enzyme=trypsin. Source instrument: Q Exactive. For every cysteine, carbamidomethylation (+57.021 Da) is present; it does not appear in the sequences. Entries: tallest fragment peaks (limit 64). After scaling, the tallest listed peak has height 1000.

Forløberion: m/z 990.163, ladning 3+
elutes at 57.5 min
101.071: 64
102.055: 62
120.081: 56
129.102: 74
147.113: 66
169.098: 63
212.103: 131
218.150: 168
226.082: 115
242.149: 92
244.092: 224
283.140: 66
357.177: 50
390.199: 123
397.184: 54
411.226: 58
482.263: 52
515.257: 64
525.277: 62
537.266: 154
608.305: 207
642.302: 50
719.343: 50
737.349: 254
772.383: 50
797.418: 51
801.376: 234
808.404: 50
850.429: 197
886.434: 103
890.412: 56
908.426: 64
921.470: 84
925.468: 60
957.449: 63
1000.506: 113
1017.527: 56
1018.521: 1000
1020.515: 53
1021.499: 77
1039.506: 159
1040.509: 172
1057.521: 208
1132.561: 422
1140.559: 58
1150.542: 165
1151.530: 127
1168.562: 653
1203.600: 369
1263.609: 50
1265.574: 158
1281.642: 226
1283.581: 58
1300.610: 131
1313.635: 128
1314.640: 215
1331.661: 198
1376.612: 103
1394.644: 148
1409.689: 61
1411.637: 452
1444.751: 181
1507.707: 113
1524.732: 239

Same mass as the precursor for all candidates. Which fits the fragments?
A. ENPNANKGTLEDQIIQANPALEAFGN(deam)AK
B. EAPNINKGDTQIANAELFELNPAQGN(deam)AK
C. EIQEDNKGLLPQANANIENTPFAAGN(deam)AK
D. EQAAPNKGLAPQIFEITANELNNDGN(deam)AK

Selected: A, ENPNANKGTLEDQIIQANPALEAFGN(deam)AK.

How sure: 98%
Peak labels:
ion	m/z
imm(Q)	101.071
a1	102.055
imm(F)	120.081
y1-H2O	129.102
y1	147.113
internal PA	169.098
internal NP	212.103
y2	218.150
b2-H2O	226.082
internal QI	242.149
b2	244.092
internal PNA	283.140
internal DQI	357.177
y4	390.199
internal NPNA	397.184
internal PALE	411.226
internal PALEA	482.263
internal PNANK	525.277
y5	537.266
y6	608.305
b12^2	642.302
y7-H2O	719.343
y7	737.349
y8	850.429
b9-H2O	908.426
y9	921.470
y10-H2O	1000.506
y10	1018.521
b10-H2O	1021.499
b10	1039.506
b10+i	1040.509
y11	1132.561
a11	1140.559
b11-H2O	1150.542
b11-NH3	1151.530
b11	1168.562
y12	1203.600
b12-H2O	1265.574
b24-NH3^2	1281.642
b12	1283.581
y13-H2O	1313.635
y13-NH3	1314.640
y13	1331.661
b13	1411.637
y14	1444.751
b14-NH3	1507.707
b14	1524.732